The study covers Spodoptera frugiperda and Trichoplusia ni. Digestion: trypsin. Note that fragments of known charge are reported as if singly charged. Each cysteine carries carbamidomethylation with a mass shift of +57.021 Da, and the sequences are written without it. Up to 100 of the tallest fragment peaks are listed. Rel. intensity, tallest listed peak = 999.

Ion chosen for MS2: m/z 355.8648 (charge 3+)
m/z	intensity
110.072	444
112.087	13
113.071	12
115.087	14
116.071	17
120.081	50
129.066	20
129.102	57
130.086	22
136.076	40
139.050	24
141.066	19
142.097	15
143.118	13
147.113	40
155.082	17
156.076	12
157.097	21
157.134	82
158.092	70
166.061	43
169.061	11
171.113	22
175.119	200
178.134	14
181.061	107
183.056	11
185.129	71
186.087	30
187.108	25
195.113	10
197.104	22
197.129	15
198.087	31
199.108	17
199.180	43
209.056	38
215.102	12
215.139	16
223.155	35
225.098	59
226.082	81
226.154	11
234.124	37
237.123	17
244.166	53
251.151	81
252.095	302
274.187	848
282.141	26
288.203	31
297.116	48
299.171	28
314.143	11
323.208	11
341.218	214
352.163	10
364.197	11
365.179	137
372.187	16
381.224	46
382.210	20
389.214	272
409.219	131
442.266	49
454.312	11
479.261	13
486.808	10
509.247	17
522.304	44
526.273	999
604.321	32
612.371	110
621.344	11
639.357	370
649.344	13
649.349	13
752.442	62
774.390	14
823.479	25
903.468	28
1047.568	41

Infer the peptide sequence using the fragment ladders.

For precursor m/z 355.8648 and charge 3+: neutral mass 1064.573 Da.

y ladder, starting at 19.018 for water plus a proton, read from the C-terminus:
y1 175.119: +156.101 = R
y2 274.187: +99.068 = V
y3 389.214: +115.027 = D
y4 526.273: +137.059 = H
y5 639.357: +113.084 = L/I
y6 752.442: +113.085 = L/I
y7 823.479: +71.037 = A
MH+ - last y ion: 242.10 = a gap that may be N + Q (this step gives no order)

Together the steps give [gap 242.10]ALLHDVR, with each open stretch written as its mass. Each L may be isoleucine.

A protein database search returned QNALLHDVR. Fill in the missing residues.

- QN: calculated 242.102, observed 242.10
Its calculated mass is 1064.573 Da, and the precursor gives 1064.573.

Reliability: 0.99
Explained peaks:
110.072  Imm-H
112.087  Imm-R-NH3
157.134  internal-AL-CO
158.092  y_1-NH3
175.119  y_1
185.129  internal-AL
186.087  internal-NA
187.108  internal-DV-CO
195.113  y_3^2
215.102  internal-DV
223.155  internal-LH-CO
225.098  b_2-H2O
226.082  b_2-NH3
251.151  internal-LH
274.187  y_2
297.116  b_3-NH3
299.171  internal-NAL
314.143  b_3
352.163  internal-HDV
372.187  y_3-NH3
389.214  y_3
409.219  b_4-H2O
479.261  internal-LLHD
509.247  y_4-NH3
522.304  b_5-H2O
526.273  y_4
621.344  y_5-H2O
639.357  y_5
752.442  y_6
774.390  b_7-H2O
823.479  y_7